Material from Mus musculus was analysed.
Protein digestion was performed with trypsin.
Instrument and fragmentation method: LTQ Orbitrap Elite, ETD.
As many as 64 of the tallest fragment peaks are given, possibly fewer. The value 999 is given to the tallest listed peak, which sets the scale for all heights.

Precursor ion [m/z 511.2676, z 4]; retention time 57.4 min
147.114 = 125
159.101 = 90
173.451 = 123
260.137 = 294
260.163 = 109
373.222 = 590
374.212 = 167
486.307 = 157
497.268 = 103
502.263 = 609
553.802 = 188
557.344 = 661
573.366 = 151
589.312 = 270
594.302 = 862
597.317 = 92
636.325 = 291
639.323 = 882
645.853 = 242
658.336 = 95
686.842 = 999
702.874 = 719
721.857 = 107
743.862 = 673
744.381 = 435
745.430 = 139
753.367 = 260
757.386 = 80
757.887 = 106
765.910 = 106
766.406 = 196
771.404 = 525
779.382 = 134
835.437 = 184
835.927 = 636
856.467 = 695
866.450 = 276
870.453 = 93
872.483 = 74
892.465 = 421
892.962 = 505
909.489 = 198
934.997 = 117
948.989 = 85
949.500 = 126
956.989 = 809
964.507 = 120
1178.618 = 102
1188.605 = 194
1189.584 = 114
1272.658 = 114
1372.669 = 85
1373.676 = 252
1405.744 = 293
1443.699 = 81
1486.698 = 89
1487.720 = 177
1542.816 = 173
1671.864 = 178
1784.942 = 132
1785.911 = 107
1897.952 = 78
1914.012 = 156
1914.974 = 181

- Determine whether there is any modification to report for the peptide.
  No.

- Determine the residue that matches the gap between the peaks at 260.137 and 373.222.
  They sit 113.085 apart, and that matches leucine or isoleucine (L/I) (residue mass 113.084).

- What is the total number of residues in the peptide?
  Number of residues: 18.

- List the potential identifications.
  EINQHNISPHQGNAILEK
Confidence: secure

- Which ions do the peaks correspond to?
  [(686.842, "c12^2"), (639.323, "c5"), (594.302, "c10^2"), (956.989, "c17^2"), (702.874, "z13^2"), (856.467, "z8"), (743.862, "c13^2"), (557.344, "z5"), (835.927, "c15^2"), (502.263, "c4"), (373.222, "z3"), (771.404, "z14^2"), (892.962, "c16^2+i"), (892.465, "c16^2"), (260.137, "z2"), (1405.744, "z13+H"), (866.450, "c7"), (589.312, "z11^2"), (753.367, "c6"), (645.853, "z12^2"), (835.437, "z15^2"), (1542.816, "z14+H"), (486.307, "z4"), (573.366, "y5"), (779.382, "c14^2"), (147.114, "y1"), (260.163, "c2"), (497.268, "z9^2"), (1178.618, "z11+H"), (658.336, "c11^2"), (948.989, "z17^2"), (1372.669, "c12"), (872.483, "y8")]

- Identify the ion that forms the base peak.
  Ion c12^2 is the peak at m/z 686.842: the first 12 residues (EINQHNISPHQG), charge 2+.